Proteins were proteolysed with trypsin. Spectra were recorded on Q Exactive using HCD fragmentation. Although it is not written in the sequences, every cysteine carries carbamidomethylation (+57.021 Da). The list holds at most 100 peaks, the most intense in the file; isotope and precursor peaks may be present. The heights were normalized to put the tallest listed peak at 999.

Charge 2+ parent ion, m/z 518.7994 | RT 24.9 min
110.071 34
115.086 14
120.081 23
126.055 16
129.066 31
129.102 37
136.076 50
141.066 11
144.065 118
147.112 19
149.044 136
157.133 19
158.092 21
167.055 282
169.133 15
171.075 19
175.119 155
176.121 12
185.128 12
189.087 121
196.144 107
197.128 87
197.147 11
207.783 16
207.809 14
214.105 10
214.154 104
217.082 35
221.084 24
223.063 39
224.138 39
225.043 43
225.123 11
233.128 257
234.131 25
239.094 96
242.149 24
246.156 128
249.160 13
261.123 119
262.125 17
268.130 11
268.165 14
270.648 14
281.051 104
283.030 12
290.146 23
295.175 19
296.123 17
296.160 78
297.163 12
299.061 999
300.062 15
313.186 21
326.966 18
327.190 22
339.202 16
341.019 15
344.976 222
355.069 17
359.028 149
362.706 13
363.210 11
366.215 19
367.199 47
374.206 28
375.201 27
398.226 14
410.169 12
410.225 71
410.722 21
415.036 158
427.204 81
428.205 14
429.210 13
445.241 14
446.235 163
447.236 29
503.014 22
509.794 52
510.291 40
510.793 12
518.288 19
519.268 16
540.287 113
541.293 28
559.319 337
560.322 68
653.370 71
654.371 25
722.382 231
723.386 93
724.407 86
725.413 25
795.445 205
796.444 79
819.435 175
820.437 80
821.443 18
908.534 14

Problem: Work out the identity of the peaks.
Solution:
  175.119 y1 +R
  290.146 y2 +D
  427.204 y3 +H
  540.287 y4 +L
  270.648 y4 2+
  653.370 y5 +L
  327.190 y5 2+
  724.407 y6 +A
  362.706 y6 2+
  795.445 y7 +A
  398.226 y7 2+
  908.534 y8 +L
  242.149 b2 +QL
  313.186 b3 +A
  158.092 y1-NH3
  224.138 b2-H2O
  225.123 b2-NH3
  295.175 b3-H2O
  296.160 b3-NH3
  366.215 b4-H2O
  367.199 b4-NH3
  214.154 a2
  509.794 parent-H2O 2+
  110.071 H immonium
  176.121 y1 isotope
  297.163 b3-NH3 isotope
  363.210 y6 2+ isotope
  428.205 y3 isotope
  510.291 parent-H2O 2+ isotope
  510.793 parent-H2O 2+ 2nd isotope
  541.293 y4 isotope
  654.371 y5 isotope
  725.413 y6 isotope
  796.444 y7 isotope

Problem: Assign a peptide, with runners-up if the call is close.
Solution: QLAALLHDR, 99%

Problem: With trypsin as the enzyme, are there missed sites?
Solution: No, none.

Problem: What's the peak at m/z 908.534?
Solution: m/z 908.534 is due to y8, that is, the last 8 residues (LAALLHDR), charge 1+.

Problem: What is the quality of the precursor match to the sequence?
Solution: Using the theoretical m/z of 518.7985, one obtains an error of +1.7 ppm.

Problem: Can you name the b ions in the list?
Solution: b2 and b3.